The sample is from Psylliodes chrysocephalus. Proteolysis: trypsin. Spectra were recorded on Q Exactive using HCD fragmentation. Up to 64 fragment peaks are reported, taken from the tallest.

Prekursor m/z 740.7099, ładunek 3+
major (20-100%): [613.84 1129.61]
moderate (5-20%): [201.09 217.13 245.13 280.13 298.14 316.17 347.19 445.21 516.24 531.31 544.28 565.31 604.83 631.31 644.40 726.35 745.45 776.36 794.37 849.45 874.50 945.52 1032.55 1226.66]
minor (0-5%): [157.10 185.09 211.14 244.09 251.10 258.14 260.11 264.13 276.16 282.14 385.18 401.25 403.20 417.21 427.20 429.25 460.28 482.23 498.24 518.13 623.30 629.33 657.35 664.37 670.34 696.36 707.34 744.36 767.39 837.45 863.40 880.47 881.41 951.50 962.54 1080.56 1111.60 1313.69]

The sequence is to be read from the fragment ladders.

Neutral mass 2219.108 Da (precursor m/z 740.7099, 3+).

With water plus a proton (19.018) as the starting point, the y ladder from the C-terminus reads:
y2 276.16: +257.14 = maybe E + K, or R + T; order not shown
y3 347.19: +71.03 = A
y4 460.28: +113.09 = L/I
y5 531.31: +71.03 = A
y6 644.40: +113.09 = L/I
y7 745.45: +101.05 = T
y9 945.52: +200.07 = maybe A + E; order not shown
y10 1032.55: +87.03 = S
y11 1129.61: +97.06 = P
y12 1226.66: +97.05 = P
y13 1313.69: +87.03 = S
Mass difference, last y ion to MH+: 906.43 = a stretch that the mass alone does not identify

From a start of one proton (1.007), the b ions read from the N-terminal end:
b2 201.09: +200.08 = maybe A + E; order not shown
b3 298.14: +97.05 = P
b4 445.21: +147.07 = F
b5 516.24: +71.03 = A
b6 629.33: +113.09 = L/I
b7 744.36: +115.03 = D

Joining the ladders at b 744.36 and y 1313.69: 163.07 = Y

These singly charged ions give only part of the sequence: [200.08]PFALDYSPPS[200.07]TLALA[257.14]. I and L are not distinguished.

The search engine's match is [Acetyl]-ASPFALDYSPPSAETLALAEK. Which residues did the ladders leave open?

200.08: [Acetyl]-AS, 200.080 by calculation
200.07: AE, 200.080 by calculation
257.14: EK, 257.138 by calculation
Total: 2219.100 Da calculated, 2219.108 Da from the precursor.

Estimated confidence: almost certain
Annotation:
internal SP-CO 157.10
internal SP 185.09
b2 201.09
internal PF-CO 217.13
internal PF 245.13
internal YS 251.10
y2-H2O 258.14
internal SPP-H2O 264.13
y2 276.16
b3-H2O 280.13
internal SPP 282.14
b3 298.14
internal PFA 316.17
y3 347.19
internal SPFA 403.20
a4 417.21
b4-H2O 427.20
internal PFAL 429.25
b4 445.21
y4 460.28
internal PPSAE 482.23
b5-H2O 498.24
b5 516.24
y5 531.31
internal PFALD 544.28
y11++ 565.31
y12-H2O++ 604.83
y12++ 613.84
b6 629.33
y6 644.40
y13++ 657.35
internal PFALDY 707.34
b7-H2O 726.35
b7 744.36
y7 745.45
y9 945.52
y10 1032.55
y11-H2O 1111.60
y11 1129.61
y12 1226.66
y13 1313.69